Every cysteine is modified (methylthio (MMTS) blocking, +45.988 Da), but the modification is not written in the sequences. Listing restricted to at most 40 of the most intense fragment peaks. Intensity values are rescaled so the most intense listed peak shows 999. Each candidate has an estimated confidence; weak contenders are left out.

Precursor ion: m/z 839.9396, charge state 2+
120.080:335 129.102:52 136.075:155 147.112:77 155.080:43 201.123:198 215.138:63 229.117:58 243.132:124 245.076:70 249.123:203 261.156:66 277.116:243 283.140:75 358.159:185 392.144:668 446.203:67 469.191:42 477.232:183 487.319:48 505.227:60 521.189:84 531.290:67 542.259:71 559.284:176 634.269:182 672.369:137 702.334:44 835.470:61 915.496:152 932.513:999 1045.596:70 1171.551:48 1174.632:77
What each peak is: 147.112 [y1 +K]; 261.156 [y2 +N]; 487.319 [y4 +LL]; 835.470 [y7 +GQY]; 932.513 [y8 +P]; 1045.596 [y9 +I]; 1174.632 [y10 +E]; 277.116 [b2 +FE]; 392.144 [b3 +D]; 505.227 [b4 +I]; 634.269 [b5 +E]; 129.102 [y1-18]; 915.496 [y8-17]; 249.123 [a2]; 477.232 [a4]; 155.080 [int PG]; 201.123 [int DI-28]; 215.138 [int IE-28]; 229.117 [int DI]; 243.132 [int IE]; 245.076 [int ED]; 283.140 [int PGQ]; 358.159 [int EDI]; 446.203 [int PGQY]; 559.284 [int PGQYL]; 672.369 [int PGQYLL]; 120.080 [immonium F]; 136.075 [immonium Y]
Assignment: FEDIEIPGQYLLNK
Estimated probability: 99%
Modifications: none | Calculated monoisotopic mass: 1677.8614 Da | Intensity explained: 93% | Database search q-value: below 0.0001 | Source protein: SAGA complex/NuA4 acetyltransferase complex subunit TRA1 (TRA1, P38811) | Neutral mass: 1677.865 Da | Order not fixed by the main ion series: F1-E2, G8-Y10

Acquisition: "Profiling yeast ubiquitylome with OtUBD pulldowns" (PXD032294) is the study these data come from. In terms of species, the sample is from Saccharomyces cerevisiae. The sample: material: whole cell lysate, affinity pulldown eluate; medium: YPD; time: mid-exponential phase. The digest was prepared with trypsin. Instrument = Q Exactive.